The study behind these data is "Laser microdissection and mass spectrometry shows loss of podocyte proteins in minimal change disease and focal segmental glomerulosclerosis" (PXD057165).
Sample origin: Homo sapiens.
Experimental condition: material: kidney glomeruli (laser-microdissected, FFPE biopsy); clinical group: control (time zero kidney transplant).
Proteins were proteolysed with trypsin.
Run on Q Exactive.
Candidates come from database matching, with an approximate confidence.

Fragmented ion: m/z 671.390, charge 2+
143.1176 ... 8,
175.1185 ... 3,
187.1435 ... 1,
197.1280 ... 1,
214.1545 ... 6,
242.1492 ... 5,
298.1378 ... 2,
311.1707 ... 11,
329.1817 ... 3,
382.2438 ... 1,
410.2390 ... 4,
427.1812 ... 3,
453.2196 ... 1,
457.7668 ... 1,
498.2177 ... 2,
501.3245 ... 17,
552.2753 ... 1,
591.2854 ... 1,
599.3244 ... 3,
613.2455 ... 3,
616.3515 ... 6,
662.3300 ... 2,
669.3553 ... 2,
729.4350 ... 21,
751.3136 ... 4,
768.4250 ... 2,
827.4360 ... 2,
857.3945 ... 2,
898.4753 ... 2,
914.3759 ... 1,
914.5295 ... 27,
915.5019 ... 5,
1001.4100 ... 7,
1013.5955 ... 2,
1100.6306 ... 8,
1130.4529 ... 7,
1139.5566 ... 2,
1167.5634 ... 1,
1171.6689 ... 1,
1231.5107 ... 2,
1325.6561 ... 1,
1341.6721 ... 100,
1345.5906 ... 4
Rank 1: [Carbamidomethyl]-LASVPGSQTVVVK
Est. probability: 0.90
Other contenders: none
Modifications: carbamidomethylation on the N-terminus
Formula: C59H104N16O19
Backbone bonds with an ion: 5 of 12
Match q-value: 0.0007
Source protein: Podocalyxin (PODXL, O00592)
Protein positions: 399-411
Organism: Homo sapiens
Precursor neutral mass: 1340.765 Da
Fragment matches:
914.53,y9
457.77,y9(2+)
1013.60,y10
1100.63,y11
1171.67,y12
242.15,b2
329.18,b3
669.36,b7
311.17,b3-H2O
410.24,b4-H2O
143.12,a1
214.15,a2